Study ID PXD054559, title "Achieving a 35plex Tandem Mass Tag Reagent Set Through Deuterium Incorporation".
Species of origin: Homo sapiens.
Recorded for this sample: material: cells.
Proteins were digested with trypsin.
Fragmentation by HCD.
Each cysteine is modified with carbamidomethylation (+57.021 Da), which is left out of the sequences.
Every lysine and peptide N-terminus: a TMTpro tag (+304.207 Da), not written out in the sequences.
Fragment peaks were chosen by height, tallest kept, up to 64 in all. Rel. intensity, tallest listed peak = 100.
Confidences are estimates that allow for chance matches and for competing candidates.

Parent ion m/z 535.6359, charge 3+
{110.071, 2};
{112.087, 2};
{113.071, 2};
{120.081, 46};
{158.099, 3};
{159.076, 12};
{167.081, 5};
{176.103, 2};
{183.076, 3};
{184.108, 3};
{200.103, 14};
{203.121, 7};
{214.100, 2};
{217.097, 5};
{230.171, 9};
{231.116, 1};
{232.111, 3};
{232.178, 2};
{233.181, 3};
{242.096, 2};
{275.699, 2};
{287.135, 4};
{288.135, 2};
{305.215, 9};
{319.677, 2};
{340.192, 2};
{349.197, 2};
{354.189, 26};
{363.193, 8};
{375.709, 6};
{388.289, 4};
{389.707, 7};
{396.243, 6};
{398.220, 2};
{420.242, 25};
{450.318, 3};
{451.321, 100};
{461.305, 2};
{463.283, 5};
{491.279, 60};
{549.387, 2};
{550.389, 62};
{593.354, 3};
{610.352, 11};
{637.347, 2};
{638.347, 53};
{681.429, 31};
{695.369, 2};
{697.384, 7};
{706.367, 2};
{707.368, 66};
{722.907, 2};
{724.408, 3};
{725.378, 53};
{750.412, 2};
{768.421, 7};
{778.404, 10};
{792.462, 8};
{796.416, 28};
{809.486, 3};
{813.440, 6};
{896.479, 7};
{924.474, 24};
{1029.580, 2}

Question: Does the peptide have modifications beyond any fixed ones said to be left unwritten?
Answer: No modification to report.

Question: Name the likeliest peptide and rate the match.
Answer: DAFSAQMVK
Probability correct: 0.99

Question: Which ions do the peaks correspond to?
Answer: {"120.081": "immonium F", "159.076": "SA internal", "200.103": "AQ internal", "203.121": "MV-28 internal", "231.116": "MV internal", "275.699": "y2^2", "287.135": "SAQ internal", "305.215": "tag ion", "420.242": "b1", "451.321": "y1", "463.283": "a2", "491.279": "b2", "550.389": "y2", "610.352": "a3", "638.347": "b3", "681.429": "y3", "697.384": "a4", "707.368": "b4-18", "725.378": "b4", "768.421": "a5", "778.404": "b5-18", "792.462": "y4-17", "796.416": "b5", "809.486": "y4", "896.479": "a6", "924.474": "b6"}